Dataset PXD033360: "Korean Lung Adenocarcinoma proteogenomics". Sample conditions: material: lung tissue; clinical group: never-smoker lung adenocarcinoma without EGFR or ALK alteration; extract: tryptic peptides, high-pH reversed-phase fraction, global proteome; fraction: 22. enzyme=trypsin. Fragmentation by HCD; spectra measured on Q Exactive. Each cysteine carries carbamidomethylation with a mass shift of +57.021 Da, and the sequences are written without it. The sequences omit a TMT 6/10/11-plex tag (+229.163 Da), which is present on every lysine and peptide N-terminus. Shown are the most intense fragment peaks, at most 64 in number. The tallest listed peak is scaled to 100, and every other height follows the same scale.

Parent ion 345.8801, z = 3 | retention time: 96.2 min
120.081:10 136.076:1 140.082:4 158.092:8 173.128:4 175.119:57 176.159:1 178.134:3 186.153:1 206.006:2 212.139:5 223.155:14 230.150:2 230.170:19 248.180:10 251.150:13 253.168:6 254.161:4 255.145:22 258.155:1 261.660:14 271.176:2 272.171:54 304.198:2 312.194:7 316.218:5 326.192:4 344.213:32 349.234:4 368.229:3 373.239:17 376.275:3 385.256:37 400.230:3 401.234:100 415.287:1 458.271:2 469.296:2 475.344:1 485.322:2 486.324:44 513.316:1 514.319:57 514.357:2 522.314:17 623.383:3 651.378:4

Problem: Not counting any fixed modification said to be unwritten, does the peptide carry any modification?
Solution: No, there is none to report.

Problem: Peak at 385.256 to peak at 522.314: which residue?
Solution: Delta = 137.058; match: histidine (H) (residue mass 137.059).

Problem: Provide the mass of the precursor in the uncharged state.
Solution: Evaluating 3 × (m/z − 1.00728) gives 1034.618 Da.

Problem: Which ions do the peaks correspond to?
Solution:
y1-NH3	158.09
y1	175.12
LH-CO internal	223.16
cleaved tag	230.17
LH internal	251.15
y2-H2O	254.16
y2-NH3	255.15
y4 2+	261.66
y2	272.17
a1	316.22
b4 2+	326.19
b1	344.21
y3-NH3	368.23
a2	373.24
y3	385.26
b2	401.23
a3	486.32
b3	514.32
y4	522.31
a4	623.38
b4	651.38

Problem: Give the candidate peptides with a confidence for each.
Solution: NGLHLPR
Match probability: 99%